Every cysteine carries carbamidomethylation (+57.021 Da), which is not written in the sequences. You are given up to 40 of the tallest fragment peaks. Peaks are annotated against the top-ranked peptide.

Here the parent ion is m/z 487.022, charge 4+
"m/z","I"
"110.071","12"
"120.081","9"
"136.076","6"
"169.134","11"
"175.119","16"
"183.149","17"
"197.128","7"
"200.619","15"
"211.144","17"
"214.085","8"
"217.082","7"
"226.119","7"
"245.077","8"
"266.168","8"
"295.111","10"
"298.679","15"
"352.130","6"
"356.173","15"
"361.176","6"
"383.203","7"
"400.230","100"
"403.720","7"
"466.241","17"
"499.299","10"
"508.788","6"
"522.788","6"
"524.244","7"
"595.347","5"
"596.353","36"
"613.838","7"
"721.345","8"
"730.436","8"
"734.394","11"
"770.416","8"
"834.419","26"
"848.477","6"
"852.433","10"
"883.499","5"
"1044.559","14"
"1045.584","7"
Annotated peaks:
175.119 → y1
400.230 → y3
200.619 → y3 2+
499.299 → y4
596.353 → y5
298.679 → y5 2+
770.416 → y7
883.499 → y8
356.173 → b3
852.433 → b8
383.203 → y3-NH3
595.347 → y11-NH3 2+
721.345 → b7-H2O
361.176 → b7-H2O 2+
834.419 → b8-H2O
466.241 → b9-H2O 2+
1044.559 → b10-H2O
522.788 → b10-H2O 2+
169.134 → internal PV-CO
183.149 → internal LP-CO
197.128 → internal PV
211.144 → internal LP
226.119 → internal PQ
110.071 → Imm-H
120.081 → Imm-F
Likeliest peptide: AFHPQTGLPLLSSPVPQR (confidence 0.90)
Monoisotopic mass: 1944.0581 Da | Cleavages seen: 8 of 17

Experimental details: Experimental condition: run type: standard. Peptides were fragmented with HCD. The peptides are synthetic standards.